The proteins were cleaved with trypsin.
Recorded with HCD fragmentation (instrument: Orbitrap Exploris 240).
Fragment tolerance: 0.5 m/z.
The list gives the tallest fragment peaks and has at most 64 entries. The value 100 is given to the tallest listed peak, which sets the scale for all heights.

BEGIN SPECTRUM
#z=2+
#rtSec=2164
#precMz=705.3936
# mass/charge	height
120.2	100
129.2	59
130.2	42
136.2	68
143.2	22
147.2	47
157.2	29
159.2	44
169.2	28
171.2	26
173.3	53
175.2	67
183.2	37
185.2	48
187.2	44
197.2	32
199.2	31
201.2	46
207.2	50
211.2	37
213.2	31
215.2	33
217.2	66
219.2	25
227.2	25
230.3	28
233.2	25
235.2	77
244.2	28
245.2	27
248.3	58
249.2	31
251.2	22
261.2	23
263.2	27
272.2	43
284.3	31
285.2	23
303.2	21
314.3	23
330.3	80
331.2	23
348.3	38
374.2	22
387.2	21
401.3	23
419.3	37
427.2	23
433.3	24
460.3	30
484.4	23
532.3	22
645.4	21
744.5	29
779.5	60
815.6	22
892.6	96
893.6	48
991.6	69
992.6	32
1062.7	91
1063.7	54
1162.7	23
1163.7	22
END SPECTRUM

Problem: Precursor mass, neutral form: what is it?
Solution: 1408.773 Da. Working: subtract the proton mass 1.00728 from the m/z, then multiply by 2.

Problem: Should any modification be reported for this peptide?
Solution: No modifications to list.

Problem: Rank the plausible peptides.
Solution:
1. FSIAVLYRPDTK [99%]

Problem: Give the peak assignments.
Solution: 129.2: y1-H2O, 136.2: Imm-Y, 147.2: y1, 207.2: a2, 217.2: b2-H2O, 230.3: y2-H2O, 235.2: b2, 248.3: y2, 330.3: b3-H2O, 348.3: b3, 401.3: b4-H2O, 419.3: b4, 460.3: y4, 779.5: y6, 892.6: y7, 893.6: y7 isotope, 991.6: y8, 992.6: y8 isotope, 1062.7: y9, 1063.7: y9 isotope, 1162.7: b10

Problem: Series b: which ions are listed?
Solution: b2, b3, b4 and b10.

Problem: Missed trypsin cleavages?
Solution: None.

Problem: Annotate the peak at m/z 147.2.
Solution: Peak m/z 147.2 -> y1: the last residue (K), charge 1+.